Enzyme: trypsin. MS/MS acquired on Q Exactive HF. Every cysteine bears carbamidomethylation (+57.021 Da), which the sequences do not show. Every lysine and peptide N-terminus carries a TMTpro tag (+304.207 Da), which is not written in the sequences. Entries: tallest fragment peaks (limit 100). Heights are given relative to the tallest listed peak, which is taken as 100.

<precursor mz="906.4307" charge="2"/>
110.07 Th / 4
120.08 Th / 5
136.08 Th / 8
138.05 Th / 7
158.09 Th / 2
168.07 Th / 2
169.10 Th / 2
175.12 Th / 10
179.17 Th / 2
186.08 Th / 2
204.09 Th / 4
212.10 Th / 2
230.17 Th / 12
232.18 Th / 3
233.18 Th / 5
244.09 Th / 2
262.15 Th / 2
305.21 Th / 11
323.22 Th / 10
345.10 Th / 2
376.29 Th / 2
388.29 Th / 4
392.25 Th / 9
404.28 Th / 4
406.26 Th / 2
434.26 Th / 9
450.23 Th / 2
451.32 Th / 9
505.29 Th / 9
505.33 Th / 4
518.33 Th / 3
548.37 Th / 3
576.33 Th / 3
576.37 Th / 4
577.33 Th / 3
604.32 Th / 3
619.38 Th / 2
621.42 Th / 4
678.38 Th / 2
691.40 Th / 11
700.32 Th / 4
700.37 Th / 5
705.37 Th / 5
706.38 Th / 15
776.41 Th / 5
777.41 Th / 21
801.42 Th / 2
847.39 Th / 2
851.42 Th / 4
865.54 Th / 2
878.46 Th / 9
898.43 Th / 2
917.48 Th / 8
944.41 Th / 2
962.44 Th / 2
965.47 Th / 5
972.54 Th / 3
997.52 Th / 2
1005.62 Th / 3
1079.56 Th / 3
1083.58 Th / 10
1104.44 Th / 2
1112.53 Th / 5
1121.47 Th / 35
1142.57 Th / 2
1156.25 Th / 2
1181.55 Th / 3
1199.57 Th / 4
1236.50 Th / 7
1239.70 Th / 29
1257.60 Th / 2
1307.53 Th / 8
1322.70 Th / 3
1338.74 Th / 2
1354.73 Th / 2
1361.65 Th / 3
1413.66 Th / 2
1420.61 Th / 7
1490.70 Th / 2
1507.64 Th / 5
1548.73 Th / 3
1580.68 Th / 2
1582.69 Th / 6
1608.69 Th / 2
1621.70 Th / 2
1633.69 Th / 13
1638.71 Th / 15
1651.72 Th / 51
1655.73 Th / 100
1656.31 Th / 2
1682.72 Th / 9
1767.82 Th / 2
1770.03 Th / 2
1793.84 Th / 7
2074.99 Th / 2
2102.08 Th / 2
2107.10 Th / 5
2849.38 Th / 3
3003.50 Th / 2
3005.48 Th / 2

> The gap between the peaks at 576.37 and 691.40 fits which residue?
The gap amounts to 115.03; the matching residue is aspartate (D) at residue mass 115.03.

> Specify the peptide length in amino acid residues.
It contains 13 residues.

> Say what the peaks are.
[(175.12, "y1"), (262.15, "y2"), (450.23, "y4"), (700.32, "y6"), (847.39, "y7"), (1121.47, "y9"), (1236.50, "y10"), (1307.53, "y11"), (1420.61, "y12"), (392.25, "b1"), (505.33, "b2"), (576.37, "b3"), (691.40, "b4"), (851.42, "b5"), (965.47, "b6"), (1112.53, "b7"), (1199.57, "b8"), (158.09, "y1-NH3"), (944.41, "y8-NH3"), (1104.44, "y9-NH3"), (1181.55, "b8-H2O"), (548.37, "a3"), (120.08, "immonium F"), (136.08, "immonium Y"), (305.21, "whole tag")]

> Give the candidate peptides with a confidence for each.
* SLADCNFSYTSSR	99%

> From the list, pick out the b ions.
b1, b2, b3, b4, b5, b6, b7 and b8.

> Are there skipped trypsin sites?
Missed cleavages: none.

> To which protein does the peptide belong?
RPTOR independent companion of MTOR, complex 2 (Rictor, A0A8I5ZNG4), residues 1313 to 1325; it is shared, with other genes numbering 1.

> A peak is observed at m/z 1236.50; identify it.
Identity of m/z 1236.50: y10 - the last 10 residues (DCNFSYTSSR), charge 1+.